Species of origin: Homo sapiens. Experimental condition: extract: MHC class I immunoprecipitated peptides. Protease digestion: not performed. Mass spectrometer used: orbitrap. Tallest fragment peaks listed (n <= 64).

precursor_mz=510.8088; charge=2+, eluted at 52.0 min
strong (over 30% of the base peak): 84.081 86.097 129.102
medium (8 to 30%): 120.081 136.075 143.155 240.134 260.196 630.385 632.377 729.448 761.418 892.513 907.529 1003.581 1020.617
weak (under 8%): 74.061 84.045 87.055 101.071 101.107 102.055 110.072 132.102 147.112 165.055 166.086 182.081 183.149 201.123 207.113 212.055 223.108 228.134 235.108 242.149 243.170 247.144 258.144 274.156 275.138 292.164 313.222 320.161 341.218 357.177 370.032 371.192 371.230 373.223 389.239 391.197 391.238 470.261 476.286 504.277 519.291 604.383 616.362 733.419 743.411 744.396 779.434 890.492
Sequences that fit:
  KYVGAIEKL, 99%
Mods: none; Molecular formula: C48H81N11O13; Calculated monoisotopic mass: 1019.6015 Da; Explained intensity: 50%; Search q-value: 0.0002; Protein: Integrin beta-1-binding protein 1 (ITGB1BP1, O14713); Protein positions: 66-74; Observed mass: 1019.603 Da
Ions assigned: 84.081 [immonium K-NH3], 86.097 [immonium L/I], 729.448 [y7], 136.075 [immonium Y], 260.196 [y2], 761.418 [b7], 892.513 [y8], 630.385 [y6], 632.377 [b6], 389.239 [y3], 132.102 [y1], 101.107 [a1], 519.291 [b5], 292.164 [b2], 242.149 [int GAI], 371.192 [int GAIE], 275.138 [b2-NH3], 371.230 [y3-H2O], 341.218 [int VGAI], 84.045 [immonium E-H2O], 391.197 [int YVGA], 102.055 [immonium E], 604.383 [a6], 373.223 [b3-H2O], 228.134 [int VGA], 243.170 [y2-NH3], 733.419 [a7], 744.396 [b7-NH3], 391.238 [b3], 743.411 [b7-H2O], 274.156 [b2-H2O], 320.161 [int YVG]